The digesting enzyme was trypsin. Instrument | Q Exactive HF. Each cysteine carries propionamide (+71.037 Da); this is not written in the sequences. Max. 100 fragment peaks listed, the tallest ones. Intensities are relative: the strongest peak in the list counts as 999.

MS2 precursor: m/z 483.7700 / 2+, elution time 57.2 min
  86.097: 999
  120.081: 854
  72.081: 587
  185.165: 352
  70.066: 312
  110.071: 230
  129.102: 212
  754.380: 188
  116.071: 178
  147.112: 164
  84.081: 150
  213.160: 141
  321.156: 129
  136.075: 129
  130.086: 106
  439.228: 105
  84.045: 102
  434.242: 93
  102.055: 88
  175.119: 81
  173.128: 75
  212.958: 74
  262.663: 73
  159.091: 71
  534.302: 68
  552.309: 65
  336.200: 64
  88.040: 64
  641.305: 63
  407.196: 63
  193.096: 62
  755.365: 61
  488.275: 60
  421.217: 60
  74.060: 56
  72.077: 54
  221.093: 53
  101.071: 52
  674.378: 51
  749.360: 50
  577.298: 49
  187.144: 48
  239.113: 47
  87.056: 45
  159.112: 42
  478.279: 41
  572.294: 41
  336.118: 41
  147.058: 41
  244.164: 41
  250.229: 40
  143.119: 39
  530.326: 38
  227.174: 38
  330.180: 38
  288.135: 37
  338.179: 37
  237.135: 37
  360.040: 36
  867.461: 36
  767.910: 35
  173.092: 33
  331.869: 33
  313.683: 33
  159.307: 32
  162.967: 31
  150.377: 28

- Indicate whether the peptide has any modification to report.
  No, none to report.

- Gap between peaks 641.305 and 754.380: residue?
  The gap is 113.075, which matches leucine or isoleucine (L/I), residue mass 113.084.

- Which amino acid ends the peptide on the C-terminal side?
  Lysine [K].

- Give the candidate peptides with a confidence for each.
  VLLSFMEK, 95%

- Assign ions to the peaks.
  m/z 147.112: y1
m/z 407.196: y3
m/z 641.305: y5
m/z 321.156: y5^2
m/z 754.380: y6
m/z 867.461: y7
m/z 434.242: y7^2
m/z 213.160: b2
m/z 129.102: y1-18
m/z 130.086: y1-17
m/z 185.165: a2
m/z 227.174: internal LL
m/z 72.081: imm V
m/z 84.045: imm E-18
m/z 84.081: imm K-17
m/z 86.097: imm L/I
m/z 102.055: imm E
m/z 120.081: imm F